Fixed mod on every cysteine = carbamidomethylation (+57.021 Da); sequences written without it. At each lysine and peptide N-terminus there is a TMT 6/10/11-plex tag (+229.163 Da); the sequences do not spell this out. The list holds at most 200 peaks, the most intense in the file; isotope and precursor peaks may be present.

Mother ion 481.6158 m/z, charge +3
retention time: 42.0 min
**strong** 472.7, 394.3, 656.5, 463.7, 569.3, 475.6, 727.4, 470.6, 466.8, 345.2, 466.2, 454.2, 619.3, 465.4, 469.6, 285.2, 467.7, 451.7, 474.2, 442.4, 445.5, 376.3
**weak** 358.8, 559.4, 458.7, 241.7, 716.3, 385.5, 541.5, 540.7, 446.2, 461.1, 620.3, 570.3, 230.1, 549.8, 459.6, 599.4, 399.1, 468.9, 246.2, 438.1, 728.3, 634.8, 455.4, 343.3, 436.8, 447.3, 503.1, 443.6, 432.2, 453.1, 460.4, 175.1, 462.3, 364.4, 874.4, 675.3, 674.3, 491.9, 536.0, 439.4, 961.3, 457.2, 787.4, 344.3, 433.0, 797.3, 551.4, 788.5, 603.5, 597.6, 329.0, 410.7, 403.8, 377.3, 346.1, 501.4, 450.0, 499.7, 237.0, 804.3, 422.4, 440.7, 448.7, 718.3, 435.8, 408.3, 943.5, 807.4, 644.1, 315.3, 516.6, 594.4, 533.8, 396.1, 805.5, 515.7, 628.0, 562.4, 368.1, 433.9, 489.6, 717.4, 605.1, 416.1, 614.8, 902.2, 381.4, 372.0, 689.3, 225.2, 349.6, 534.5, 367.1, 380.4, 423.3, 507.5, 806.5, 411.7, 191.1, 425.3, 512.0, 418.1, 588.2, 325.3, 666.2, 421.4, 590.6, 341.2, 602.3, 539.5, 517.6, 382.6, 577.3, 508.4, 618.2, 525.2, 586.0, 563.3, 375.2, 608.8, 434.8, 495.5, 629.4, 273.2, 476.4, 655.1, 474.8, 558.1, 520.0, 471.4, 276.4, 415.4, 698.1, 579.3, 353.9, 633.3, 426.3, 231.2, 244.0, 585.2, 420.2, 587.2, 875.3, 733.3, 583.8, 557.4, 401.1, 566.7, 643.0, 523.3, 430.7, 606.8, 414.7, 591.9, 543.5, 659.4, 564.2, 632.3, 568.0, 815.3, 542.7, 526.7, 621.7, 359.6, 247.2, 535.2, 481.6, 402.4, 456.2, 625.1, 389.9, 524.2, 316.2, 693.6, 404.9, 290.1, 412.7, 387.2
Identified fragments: y1 +R 175.1, y2 +A 246.2, y3 +V 345.2, y4 2+ +H 241.7, y5 +S 569.3, y5 2+ 285.2, y6 +F 716.3, y6 2+ 358.8, y7 +A 787.4, y7 2+ 394.3, y8 2+ +D 451.7, b2 +VL 442.4, b3 +V 541.5, b4 +D 656.5, b5 +A 727.4, b6 2+ +F 438.1, b8 2+ +SH 549.8, b9 2+ +V 599.4, b10 2+ +A 634.8, precursor-H2O 3+ 475.6, y5 iso1 570.3, y6 iso1 717.4, b5 iso1 728.3
Peptide: VLVDAFSHVAR
Assignment confidence: near certain, 99%
Next best: none in contention
Modifications: only the fixed ones
Theoretical neutral mass: 1441.8244 Da
Error: +0.8 ppm
Matched intensity: 33%
Cleavages seen: 9 of 10
Stretches of unproven order: V1-L2

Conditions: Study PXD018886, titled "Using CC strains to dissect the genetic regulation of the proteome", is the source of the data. Sample: Mus musculus. Experimental condition: material: liver; strain: Collaborative Cross inbred strains (mixed); mixed: 10 Collaborative Cross mice of both sexes plus pooled reference channel. Proteins were proteolysed with trypsin. Instrument: Orbitrap Fusion Lumos, CID. The fragment scans are low resolution (about ±0.5 m/z).